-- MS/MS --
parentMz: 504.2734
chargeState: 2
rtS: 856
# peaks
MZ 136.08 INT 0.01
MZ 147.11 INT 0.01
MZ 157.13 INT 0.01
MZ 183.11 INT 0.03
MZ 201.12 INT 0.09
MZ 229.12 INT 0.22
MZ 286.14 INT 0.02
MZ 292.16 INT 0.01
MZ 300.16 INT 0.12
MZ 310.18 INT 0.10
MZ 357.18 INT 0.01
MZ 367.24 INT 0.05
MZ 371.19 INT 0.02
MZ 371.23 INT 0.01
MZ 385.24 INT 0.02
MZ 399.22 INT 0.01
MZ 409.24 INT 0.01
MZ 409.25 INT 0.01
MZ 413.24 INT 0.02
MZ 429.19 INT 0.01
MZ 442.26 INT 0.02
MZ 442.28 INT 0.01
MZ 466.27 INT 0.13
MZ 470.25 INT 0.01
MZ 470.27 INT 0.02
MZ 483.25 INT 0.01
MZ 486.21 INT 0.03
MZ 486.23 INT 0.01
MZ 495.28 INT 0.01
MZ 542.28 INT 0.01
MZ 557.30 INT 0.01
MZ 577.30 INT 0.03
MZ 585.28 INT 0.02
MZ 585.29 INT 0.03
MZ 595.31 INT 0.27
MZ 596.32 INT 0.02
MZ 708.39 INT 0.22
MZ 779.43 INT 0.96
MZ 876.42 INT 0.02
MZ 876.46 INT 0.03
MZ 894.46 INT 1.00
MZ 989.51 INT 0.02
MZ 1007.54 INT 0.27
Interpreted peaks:
y1+: 147.11
y2+: 310.18
y4+: 466.27
y5+: 595.31
y6+: 708.39
y7+: 779.43
y8+: 894.46
b2+: 229.12
b3+: 300.16
b4+: 413.24
b5+: 542.28
y2-H2O+: 292.16
y5-H2O+: 577.30
a2+: 201.12
a4+: 385.24
precursor+: 1007.54
internal EGV: 286.14
internal ALEG: 371.19
internal LEGV: 399.22
internal DALE: 429.19
immonium Y: 136.08
Rank 1: IDALEGVYK
Confidence: 99%
Modified residues: none
Theoretical neutral mass: 1006.5335 Da
Cleavages seen: 7 of 8
Source protein: FI01423p (GstE3, A1ZB68)
Protein positions: 131-139
Organism: Drosophila melanogaster
Neutral mass: 1006.532 Da

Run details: Protease: trypsin. The data come from Q Exactive HF.